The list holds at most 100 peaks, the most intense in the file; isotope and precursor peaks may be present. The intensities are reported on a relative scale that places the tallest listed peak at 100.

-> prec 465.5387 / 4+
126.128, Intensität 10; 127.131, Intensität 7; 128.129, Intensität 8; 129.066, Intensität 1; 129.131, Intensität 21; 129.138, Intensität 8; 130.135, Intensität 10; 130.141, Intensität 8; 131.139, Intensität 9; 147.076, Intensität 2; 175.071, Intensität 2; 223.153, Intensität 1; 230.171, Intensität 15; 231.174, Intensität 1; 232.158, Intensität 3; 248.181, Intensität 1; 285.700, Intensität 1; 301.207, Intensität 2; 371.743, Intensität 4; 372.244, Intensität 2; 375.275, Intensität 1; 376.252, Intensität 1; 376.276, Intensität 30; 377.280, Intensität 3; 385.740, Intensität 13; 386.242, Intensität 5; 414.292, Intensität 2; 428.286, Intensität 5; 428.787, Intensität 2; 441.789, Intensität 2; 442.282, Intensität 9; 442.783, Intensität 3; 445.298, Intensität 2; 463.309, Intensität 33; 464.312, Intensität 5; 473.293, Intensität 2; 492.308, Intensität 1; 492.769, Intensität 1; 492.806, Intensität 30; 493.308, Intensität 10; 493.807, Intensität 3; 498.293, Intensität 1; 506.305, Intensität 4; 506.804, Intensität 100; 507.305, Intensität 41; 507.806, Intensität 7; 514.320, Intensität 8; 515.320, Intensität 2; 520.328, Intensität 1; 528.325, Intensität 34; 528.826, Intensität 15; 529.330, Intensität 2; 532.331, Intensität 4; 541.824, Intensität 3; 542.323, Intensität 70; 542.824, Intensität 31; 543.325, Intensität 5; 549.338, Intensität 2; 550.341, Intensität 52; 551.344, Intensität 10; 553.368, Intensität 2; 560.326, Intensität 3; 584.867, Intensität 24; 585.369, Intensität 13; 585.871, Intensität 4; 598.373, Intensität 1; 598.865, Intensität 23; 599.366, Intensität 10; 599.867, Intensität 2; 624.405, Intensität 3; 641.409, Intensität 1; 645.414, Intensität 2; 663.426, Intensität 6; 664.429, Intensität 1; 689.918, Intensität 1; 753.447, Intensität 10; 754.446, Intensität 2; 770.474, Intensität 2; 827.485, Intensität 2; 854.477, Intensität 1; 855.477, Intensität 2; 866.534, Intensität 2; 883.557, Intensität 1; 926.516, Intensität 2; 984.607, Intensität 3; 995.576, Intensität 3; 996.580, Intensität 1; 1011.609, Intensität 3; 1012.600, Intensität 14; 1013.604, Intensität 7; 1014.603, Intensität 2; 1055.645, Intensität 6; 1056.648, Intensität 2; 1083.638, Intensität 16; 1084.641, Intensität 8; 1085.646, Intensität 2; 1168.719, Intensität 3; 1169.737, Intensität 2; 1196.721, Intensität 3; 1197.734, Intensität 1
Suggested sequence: [+229.1629]-ALRAELEALLSSK[+229.1629]
Reliability: very strong, 99%
PTMs: a TMT 6/10/11-plex tag on the N-terminus and a TMT 6/10/11-plex tag on K13
Formula: C77[13C]8H149N19[15N]2O24
Theoretical neutral mass: 1858.1293 Da
Mass error: -2.0 ppm
Backbone bonds with an ion: 11 of 12
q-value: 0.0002
Species: Homo sapiens
Precursor neutral mass: 1858.126 Da
Residues whose order the peaks leave open: A4-E5
Marked peaks:
376.28 y1
463.31 y2
232.16 y2(2+)
550.34 y3
663.43 y4
301.21 b1
414.29 b2
285.70 b3(2+)
770.47 b5
385.74 b5(2+)
883.56 b6
442.28 b6(2+)
1012.60 b7
506.80 b7(2+)
1083.64 b8
542.32 b8(2+)
1196.72 b9
598.87 b9(2+)
445.30 y2-H2O
223.15 y2-H2O(2+)
532.33 y3-H2O
645.41 y4-H2O
553.37 b3-NH3
624.41 b4-NH3
753.45 b5-NH3
866.53 b6-NH3
995.58 b7-NH3
498.29 b7-NH3(2+)
689.92 b11-H2O(2+)
984.61 a7
1055.65 a8
147.08 internal-SS-CO
175.07 internal-SS
230.17 intact tag
126.13 reporter ion
127.13 reporter ion
128.13 reporter ion
129.13 reporter ion
129.14 reporter ion
130.14 reporter ion
130.14 reporter ion
131.14 reporter ion
231.17 intact tag iso1
377.28 y1 iso1
386.24 b5(2+) iso1
442.78 b6(2+) iso1
464.31 y2 iso1
507.31 b7(2+) iso1
507.81 b7(2+) iso2
542.82 b8(2+) iso1
543.33 b8(2+) iso2
551.34 y3 iso1
599.37 b9(2+) iso1
599.87 b9(2+) iso2
664.43 y4 iso1
754.45 b5-NH3 iso1
996.58 b7-NH3 iso1
1013.60 b7 iso1
1014.60 b7 iso2
1056.65 a8 iso1
1084.64 b8 iso1
1085.65 b8 iso2
1197.73 b9 iso1

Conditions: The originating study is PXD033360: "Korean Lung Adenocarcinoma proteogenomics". The analysed material came from Homo sapiens. Experimental condition: material: lung tissue; clinical group: never-smoker lung adenocarcinoma without EGFR or ALK alteration; extract: tryptic peptides, high-pH reversed-phase fraction, global proteome; fraction: 19. Digestion was done with trypsin. Instrument: Q Exactive, HCD.